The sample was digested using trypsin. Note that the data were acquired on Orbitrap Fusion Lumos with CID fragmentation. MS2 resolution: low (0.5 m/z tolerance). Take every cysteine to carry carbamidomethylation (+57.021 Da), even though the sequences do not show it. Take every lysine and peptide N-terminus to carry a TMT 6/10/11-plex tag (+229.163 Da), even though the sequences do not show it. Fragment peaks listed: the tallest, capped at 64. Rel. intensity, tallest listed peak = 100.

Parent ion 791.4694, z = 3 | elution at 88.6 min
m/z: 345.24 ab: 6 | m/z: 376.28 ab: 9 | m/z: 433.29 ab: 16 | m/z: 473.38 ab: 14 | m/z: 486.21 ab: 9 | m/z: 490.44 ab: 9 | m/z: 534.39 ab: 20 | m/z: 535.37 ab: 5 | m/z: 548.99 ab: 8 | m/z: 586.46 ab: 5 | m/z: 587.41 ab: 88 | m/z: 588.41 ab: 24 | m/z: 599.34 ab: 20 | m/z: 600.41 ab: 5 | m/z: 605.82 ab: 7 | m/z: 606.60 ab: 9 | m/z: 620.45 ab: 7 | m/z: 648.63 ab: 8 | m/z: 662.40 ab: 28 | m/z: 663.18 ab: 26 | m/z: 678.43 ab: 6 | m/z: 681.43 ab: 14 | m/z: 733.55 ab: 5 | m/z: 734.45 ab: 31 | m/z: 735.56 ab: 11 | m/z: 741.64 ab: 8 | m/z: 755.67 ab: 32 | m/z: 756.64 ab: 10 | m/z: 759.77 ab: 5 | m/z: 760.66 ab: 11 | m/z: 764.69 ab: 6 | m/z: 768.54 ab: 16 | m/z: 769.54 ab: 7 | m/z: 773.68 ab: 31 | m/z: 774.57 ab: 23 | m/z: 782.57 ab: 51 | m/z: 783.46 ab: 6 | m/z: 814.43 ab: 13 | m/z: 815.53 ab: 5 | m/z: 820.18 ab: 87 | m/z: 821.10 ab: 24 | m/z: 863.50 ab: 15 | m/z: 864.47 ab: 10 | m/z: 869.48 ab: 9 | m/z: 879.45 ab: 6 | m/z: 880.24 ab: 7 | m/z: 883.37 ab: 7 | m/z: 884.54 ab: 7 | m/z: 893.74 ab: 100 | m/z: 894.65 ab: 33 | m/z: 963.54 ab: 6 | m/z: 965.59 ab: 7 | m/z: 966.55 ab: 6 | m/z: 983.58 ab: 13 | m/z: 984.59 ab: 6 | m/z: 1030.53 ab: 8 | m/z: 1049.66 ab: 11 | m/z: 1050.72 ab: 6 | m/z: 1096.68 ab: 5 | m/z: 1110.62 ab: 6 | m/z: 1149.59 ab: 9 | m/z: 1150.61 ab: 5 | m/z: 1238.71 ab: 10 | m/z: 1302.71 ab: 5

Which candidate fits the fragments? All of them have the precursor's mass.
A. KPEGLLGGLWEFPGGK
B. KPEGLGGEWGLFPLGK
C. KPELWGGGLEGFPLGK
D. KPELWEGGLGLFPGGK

Choose A, KPEGLLGGLWEFPGGK. Looking at matched b and y ions, we get 15 for A, 7 for B, 4 for C and 8 for D.

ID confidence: 0.99
Peak assignments:
- 893.74: y15(2+) or b12(2+)
- 587.41: y4 or b1
- 820.18: b11(2+)
- 755.67: b10(2+)
- 734.45: y5
- 662.40: b9(2+)
- 433.29: y2
- 863.50: y6
- 473.38: y3-17
- 983.58: b5
- 735.56: y5 iso1
- 1049.66: y7
- 864.47: y6 iso1
- 490.44: y3
- 376.28: y1
- 548.99: b6(2+)
- 605.82: b8(2+)
- 965.59: b5-18
- 984.59: b5 iso1
- 1050.72: y7 iso1
- 1096.68: b6